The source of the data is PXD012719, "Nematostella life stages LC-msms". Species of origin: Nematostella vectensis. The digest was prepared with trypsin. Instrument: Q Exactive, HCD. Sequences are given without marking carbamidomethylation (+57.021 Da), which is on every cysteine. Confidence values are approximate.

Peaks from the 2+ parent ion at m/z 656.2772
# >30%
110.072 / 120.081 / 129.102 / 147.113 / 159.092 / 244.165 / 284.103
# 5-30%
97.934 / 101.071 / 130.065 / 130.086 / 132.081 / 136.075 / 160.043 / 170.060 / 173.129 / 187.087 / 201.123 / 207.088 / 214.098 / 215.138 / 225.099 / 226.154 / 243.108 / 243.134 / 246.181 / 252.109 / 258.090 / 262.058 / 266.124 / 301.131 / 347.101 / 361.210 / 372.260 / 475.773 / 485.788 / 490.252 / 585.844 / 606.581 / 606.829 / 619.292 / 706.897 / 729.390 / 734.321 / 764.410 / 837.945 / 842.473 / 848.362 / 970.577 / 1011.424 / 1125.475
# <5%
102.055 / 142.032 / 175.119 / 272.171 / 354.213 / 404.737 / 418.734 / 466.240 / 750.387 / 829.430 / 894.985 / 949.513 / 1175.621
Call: WNYNDEEDVK, confident
Monoisotopic mass: 1310.5415 Da | Precursor mass error: -1.3 ppm | Backbone bonds with an ion: 9 of 9 | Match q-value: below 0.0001 | Protein match: Glucosidase II subunit alpha (NEMVEDRAFT_v1g238696, A7RJ81) | Location: 342-351 | Taxon: Nematostella vectensis | Precursor neutral mass: 1310.540 Da | Residues the ladder does not order: none
Labelled peaks:
147.113 → y1
246.181 → y2
361.210 → y3
490.252 → y4
619.292 → y5
734.321 → y6
848.362 → y7
1011.424 → y8
1125.475 → y9
301.131 → b2
129.102 → y1-H2O
130.086 → y1-NH3
284.103 → b2-NH3
102.055 → E immonium
136.075 → Y immonium
159.092 → W immonium